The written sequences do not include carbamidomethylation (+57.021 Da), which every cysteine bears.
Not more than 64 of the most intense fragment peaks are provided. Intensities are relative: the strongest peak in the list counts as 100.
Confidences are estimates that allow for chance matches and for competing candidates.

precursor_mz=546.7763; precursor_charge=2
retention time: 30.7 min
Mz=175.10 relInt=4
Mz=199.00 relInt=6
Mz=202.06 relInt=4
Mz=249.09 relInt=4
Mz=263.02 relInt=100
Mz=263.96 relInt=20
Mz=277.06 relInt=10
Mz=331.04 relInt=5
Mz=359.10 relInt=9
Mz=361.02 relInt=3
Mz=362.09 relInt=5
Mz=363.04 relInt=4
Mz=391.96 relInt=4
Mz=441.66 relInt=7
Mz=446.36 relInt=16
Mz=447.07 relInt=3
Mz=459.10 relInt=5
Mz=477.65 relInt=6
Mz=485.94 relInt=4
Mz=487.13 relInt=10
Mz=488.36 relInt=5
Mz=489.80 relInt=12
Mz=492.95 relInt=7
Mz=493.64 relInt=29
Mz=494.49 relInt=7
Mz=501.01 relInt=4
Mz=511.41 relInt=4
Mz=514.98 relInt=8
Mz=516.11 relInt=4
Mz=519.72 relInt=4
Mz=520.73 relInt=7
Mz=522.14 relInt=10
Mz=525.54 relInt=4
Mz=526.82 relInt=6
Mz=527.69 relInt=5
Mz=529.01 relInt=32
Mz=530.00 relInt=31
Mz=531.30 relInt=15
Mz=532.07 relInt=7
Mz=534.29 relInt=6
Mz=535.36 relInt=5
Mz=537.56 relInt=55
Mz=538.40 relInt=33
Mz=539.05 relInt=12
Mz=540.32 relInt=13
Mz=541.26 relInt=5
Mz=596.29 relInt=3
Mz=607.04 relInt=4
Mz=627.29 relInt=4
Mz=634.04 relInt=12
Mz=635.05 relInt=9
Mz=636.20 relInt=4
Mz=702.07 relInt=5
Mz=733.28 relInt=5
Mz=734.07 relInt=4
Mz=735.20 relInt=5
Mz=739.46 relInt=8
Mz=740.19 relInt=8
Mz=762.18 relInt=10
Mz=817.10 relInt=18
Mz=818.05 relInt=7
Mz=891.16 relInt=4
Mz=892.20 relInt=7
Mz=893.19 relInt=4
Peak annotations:
y1	175.10
y3	359.10
y4	487.13
y5	634.04
y6	762.18
y7	891.16
y7^2+	446.36
y8^2+	489.80
b2	202.06
b3	331.04
b4	459.10
prec-18^2+	537.56
Hits:
1) NSEQFQALR | 0.99
Chemical formula: C46H73N15O16 | Bonds covered: 7 of 8 | Residues whose order the peaks leave open: A7-L8

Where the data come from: For digestion, trypsin was used. Fragmentation technique: CID. Fragment tolerance: 0.5 m/z.